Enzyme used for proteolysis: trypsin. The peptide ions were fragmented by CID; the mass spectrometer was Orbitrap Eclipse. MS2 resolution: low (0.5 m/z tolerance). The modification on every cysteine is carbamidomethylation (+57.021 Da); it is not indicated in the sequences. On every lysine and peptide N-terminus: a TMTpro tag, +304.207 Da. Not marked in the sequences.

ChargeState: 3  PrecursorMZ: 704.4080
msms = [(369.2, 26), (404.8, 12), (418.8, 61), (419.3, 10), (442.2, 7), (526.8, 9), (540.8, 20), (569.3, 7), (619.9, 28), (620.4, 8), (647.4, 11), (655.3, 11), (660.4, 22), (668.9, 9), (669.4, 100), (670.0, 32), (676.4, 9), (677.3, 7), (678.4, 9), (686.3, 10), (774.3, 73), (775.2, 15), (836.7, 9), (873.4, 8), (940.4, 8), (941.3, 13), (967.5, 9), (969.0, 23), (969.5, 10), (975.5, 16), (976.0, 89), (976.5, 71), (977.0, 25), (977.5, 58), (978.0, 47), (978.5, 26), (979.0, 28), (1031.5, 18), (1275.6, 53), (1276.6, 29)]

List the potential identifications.
KVPFGTVPAAGSTDR
Assignment confidence: secure
Runners-up: none found

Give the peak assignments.
b1²⁺ at 369.2 | b2²⁺ at 418.8 | b4²⁺ at 540.8 | b5²⁺ at 569.3 | b6²⁺ at 619.9 | b7²⁺ at 669.4 | y8 at 774.3 | y8 iso1 at 775.2 | b2 at 836.7 | y9 at 873.4 | b14²⁺ at 969.0 | y11 at 1031.5 | y13 at 1275.6 | y13 iso1 at 1276.6

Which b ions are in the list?
b1, b2, b4, b5, b6, b7 and b14.

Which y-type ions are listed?
y8, y9, y11 and y13.

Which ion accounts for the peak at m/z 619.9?
Peak m/z 619.9 -> b6²⁺: the first 6 residues (KVPFGT), charge 2+.

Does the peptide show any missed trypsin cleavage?
1 missed: after K1.